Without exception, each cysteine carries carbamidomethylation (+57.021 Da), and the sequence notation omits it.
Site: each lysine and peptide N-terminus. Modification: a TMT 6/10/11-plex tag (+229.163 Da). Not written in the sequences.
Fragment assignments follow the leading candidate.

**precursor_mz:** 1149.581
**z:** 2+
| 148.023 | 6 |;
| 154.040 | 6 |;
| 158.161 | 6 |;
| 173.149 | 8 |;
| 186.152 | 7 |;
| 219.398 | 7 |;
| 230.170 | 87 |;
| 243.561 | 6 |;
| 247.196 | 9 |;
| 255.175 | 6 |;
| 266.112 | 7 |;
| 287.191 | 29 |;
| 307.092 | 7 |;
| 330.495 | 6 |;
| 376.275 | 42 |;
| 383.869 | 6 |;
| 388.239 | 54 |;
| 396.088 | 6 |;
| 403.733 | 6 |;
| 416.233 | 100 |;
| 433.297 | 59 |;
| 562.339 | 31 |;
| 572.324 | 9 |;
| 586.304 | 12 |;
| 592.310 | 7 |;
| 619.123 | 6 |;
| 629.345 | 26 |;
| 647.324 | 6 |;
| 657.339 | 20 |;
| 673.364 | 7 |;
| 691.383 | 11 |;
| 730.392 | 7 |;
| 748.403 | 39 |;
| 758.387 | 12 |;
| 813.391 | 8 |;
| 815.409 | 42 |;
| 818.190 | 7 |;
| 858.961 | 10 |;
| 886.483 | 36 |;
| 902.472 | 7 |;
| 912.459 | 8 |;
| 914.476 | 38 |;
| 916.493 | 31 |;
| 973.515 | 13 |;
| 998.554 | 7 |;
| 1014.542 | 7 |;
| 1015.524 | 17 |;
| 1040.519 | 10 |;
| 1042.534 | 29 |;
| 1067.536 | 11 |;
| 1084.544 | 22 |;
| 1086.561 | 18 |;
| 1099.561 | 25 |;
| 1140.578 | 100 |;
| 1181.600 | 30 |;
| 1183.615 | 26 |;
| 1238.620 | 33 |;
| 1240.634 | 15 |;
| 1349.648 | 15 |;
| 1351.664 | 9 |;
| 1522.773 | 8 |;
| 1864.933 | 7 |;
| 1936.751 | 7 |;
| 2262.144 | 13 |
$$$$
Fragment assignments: y1 +K (376.275), y2 +G (433.297), y3 +E (562.339), y4 +E (691.383), y5 +G (748.403), y7 +PA (916.493), y8 +G (973.515), y9 +P[Oxidation] (1086.561), b1 +G (287.191), b2 +E (416.233), b4 +P[Oxidation]G (586.304), b5 +A (657.339), b6 +T (758.387), b7 +G (815.409), b8 +V (914.476), b9 +Q (1042.534), b10 +G (1099.561), y4-H2O (673.364), y5-H2O (730.392), y10-H2O (1181.600), y11-H2O (1238.620), y14-H2O (1522.773), y18-H2O (1864.933), a2 (388.239), a5 (629.345), a8 (886.483), a9 (1014.542), precursor-H2O^2 (1140.578), intact tag (230.170)
Proposed peptides:
1) GEP[Oxidation]GATGVQGP[Oxidation]P[Oxidation]GPAGEEGK 0.75
2) other 0.25
Neutral mass: 2297.147 Da

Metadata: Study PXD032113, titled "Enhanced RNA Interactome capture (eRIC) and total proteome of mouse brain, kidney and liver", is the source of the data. The sample originates from Mus musculus. Recorded for this sample: strain: C57BL/6J; genotype: wild type. The proteins underwent trypsin digestion. Mass spectrometer: Orbitrap Fusion Lumos.